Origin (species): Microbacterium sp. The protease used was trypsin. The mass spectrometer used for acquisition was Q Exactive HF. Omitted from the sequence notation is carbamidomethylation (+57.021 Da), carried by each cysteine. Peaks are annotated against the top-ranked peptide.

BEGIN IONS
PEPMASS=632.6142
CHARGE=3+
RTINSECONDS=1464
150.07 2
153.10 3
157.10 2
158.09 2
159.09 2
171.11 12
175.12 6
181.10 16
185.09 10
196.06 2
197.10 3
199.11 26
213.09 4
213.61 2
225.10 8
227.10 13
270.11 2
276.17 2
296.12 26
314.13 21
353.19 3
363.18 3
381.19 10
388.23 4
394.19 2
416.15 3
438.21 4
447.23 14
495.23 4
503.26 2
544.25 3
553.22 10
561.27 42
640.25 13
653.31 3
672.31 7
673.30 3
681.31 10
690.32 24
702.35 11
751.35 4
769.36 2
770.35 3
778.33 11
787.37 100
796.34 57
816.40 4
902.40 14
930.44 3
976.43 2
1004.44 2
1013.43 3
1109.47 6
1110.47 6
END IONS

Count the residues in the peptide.
Length: 18 residues.

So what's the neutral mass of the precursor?
Take the m/z, subtract 1.00728, multiply what remains by 3, and you get 1894.821 Da.

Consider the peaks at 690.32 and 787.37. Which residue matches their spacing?
Gap 97.05: proline (P), residue mass 97.05.

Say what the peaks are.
{"y1 +R": 175.12, "y2 +T": 276.17, "y4 +GN": 447.23, "y5 +N": 561.27, "y6 +E": 690.32, "y7 +P": 787.37, "y7^2+": 394.19, "y8 +D": 902.40, "b2 +GV": 157.10, "b4 +SH": 381.19, "b5 +G": 438.21, "b6 +G": 495.23, "b7 +W": 681.31, "b8 +D": 796.34, "b11 +PTD": 1109.47, "y1-NH3": 158.09, "y5-NH3": 544.25, "y6-H2O": 672.31, "y6-NH3": 673.30, "y7-H2O": 769.36, "b4-H2O": 363.18, "b8-H2O": 778.33, "b10-H2O": 976.43, "a4": 353.19, "a7": 653.31, "PT-CO internal": 171.11, "PT-H2O internal": 181.10, "DP-CO internal": 185.09, "SH-CO internal": 197.10, "PT internal": 199.11, "DP internal": 213.09, "SH internal": 225.10, "PE internal": 227.10, "DPT-H2O internal": 296.12, "DPT internal": 314.13, "imm(W)": 159.09, "b11 isotope": 1110.47}

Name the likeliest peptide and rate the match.
GVSHGGWDPTDPENGNTR
Estimated confidence: firm, 99%
Another precursor seems to contribute: MGFNNAGADAAAR (2+), giving y4 388.23, y5 503.26, y8 702.35, y9 816.40, y10 930.44